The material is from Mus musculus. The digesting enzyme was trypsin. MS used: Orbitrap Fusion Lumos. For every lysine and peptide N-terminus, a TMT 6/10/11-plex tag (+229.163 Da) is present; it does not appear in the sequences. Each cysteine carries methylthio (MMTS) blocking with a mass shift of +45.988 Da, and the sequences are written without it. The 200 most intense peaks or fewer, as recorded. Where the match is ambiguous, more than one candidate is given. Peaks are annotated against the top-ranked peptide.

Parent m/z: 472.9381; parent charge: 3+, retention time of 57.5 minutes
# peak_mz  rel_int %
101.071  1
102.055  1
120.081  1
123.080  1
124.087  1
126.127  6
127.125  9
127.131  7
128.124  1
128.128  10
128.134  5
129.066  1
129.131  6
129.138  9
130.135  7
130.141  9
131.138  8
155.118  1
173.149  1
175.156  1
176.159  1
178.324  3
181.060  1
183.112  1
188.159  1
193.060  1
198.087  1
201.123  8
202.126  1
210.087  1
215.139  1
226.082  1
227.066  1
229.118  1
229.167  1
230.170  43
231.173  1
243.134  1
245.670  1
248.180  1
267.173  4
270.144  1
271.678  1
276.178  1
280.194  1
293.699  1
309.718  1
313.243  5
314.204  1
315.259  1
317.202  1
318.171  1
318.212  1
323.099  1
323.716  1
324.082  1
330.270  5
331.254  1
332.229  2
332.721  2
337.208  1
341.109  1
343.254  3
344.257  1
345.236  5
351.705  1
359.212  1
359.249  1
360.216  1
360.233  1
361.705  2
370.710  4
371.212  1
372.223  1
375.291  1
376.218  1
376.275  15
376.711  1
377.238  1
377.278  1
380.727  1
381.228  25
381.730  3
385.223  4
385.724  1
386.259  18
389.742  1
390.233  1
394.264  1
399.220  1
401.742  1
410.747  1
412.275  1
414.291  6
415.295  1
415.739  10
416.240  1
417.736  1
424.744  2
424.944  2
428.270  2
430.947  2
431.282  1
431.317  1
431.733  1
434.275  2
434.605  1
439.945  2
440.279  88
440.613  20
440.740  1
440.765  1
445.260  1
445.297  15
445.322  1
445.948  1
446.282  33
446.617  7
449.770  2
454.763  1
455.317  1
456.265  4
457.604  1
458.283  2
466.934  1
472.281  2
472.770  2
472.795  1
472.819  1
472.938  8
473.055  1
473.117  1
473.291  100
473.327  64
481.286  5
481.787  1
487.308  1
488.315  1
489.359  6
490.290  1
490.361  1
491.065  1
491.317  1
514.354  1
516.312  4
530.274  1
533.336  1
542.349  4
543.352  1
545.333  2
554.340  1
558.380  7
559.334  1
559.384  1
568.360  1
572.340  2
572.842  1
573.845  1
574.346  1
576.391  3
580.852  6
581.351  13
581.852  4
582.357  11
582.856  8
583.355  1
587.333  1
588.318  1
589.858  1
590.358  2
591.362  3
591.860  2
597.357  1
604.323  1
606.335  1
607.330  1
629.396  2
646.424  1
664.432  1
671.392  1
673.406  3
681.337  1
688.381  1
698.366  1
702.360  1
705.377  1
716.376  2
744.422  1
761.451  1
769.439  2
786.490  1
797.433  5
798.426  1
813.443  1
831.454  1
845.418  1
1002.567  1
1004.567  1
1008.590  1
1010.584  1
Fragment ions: 376.275 = y1+; 489.359 = y2+; 377.238 = b1+; 533.336 = b2+; 267.173 = b2++; 646.424 = b3+; 323.716 = b3++; 761.451 = b4+; 381.228 = b4++; 359.249 = y1-NH3+; 558.380 = y3-H3PO4+; 673.406 = y4-H3PO4+; 337.208 = y4-H3PO4++; 786.490 = y5-H3PO4+; 516.312 = b2-NH3+; 629.396 = b3-NH3+; 744.422 = b4-NH3+; 372.223 = b4-H2O++; 415.739 = b5-H3PO4++; 440.279 = prec-H3PO4+++; 466.934 = prec-H2O+++; 472.938 = prec+++; 120.081 = imm. F; 230.170 = tag ion; 126.127 = tag reporter; 127.125 = tag reporter; 127.131 = tag reporter; 128.124 = tag reporter; 128.128 = tag reporter; 128.134 = tag reporter; 129.131 = tag reporter; 129.138 = tag reporter; 130.135 = tag reporter; 130.141 = tag reporter; 131.138 = tag reporter; 231.173 = tag ion M+1; 377.278 = y1+ M+1; 381.730 = b4++ M+1; 416.240 = b5-H3PO4++ M+1; 440.613 = prec-H3PO4+++ M+1; 490.361 = y2+ M+1; 559.384 = y3-H3PO4+ M+1
Top candidate: FRLDS(+79.97)LK
Estimated probability: 0.99
Modified residues: phosphorylation on S5
Explained intensity: 41%
Measured neutral mass: 1415.792 Da